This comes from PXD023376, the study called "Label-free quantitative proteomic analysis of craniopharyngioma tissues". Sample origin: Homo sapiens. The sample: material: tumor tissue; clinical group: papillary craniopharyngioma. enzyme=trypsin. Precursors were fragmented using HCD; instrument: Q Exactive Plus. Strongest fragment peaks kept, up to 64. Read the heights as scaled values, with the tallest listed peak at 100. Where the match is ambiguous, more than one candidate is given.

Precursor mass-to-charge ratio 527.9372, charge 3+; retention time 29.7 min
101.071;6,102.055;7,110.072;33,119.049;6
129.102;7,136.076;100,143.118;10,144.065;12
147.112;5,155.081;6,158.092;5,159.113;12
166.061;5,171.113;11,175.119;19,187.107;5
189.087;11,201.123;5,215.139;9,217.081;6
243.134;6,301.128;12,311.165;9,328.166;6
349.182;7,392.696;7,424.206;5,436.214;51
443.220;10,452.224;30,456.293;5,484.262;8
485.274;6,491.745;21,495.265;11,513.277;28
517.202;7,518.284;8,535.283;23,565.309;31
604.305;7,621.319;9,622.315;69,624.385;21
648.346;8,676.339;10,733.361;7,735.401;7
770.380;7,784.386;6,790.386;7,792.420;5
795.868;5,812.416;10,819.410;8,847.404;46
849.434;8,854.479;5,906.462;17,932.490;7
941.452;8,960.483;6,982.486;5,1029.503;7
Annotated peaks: 175.119 (y1), 349.182 (y3), 436.214 (y4), 535.283 (y5), 622.315 (y6), 735.401 (y7), 792.420 (y8), 849.434 (y9), 906.462 (y10), 452.224 (y14+++), 513.277 (b5), 676.339 (b6), 733.361 (b7), 790.386 (b8), 847.404 (b9), 424.206 (b9++), 960.483 (b10), 158.092 (y1-NH3), 604.305 (y6-H2O), 495.265 (b5-H2O), 1029.503 (b11-H2O), 648.346 (a6), 819.410 (a9), 932.490 (a10), 143.118 (internal-GL-CO), 159.113 (internal-SV-CO), 171.113 (internal-GL), 187.107 (internal-SV), 189.087 (internal-ST), 201.123 (internal-LS), 136.076 (immonium Y)
Match: RAPSTYGGGLSVSSSR, 99%
Modifications: none
Intensity explained: 64%
Bonds covered: 11 of 15
From protein: Keratin, type I cytoskeletal 14 (KRT14, P02533)
Residues: 41-56
Termini: one end was not made by the enzyme